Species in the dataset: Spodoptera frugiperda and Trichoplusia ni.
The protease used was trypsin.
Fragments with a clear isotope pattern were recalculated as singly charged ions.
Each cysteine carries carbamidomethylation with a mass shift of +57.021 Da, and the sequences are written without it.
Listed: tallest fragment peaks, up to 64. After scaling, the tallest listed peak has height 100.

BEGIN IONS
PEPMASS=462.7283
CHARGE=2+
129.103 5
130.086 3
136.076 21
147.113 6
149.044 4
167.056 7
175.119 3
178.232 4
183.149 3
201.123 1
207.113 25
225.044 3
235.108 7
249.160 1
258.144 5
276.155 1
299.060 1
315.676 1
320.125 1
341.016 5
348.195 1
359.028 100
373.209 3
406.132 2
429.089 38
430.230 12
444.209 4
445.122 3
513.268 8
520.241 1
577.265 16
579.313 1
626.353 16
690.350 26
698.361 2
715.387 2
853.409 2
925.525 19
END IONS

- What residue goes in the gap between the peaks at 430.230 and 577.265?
  Peak-to-peak difference 147.035; matches methionine (M) with oxidation, residue mass 147.035.

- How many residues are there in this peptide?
  8 residues in total.

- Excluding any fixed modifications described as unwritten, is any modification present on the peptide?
  Yes, this peptide carries oxidation on M4.

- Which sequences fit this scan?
  AYIM[Oxidation]GPEK
Conf.: high
Not ruled out: none found

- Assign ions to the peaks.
  - 147.113: y1+
- 276.155: y2+
- 373.209: y3+
- 430.230: y4+
- 577.265: y5+
- 690.350: y6+
- 853.409: y7+
- 235.108: b2+
- 348.195: b3+
- 129.103: y1-H2O+
- 130.086: y1-NH3+
- 258.144: y2-H2O+
- 513.268: y5-CH4SO+
- 626.353: y6-CH4SO+
- 207.113: a2+
- 136.076: Imm-Y

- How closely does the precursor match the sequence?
  The error is -0.2 ppm relative to the theoretical m/z of 462.7284.

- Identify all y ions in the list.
  y1, y2, y3, y4, y5, y6 and y7.

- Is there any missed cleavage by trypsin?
  No missed cleavages.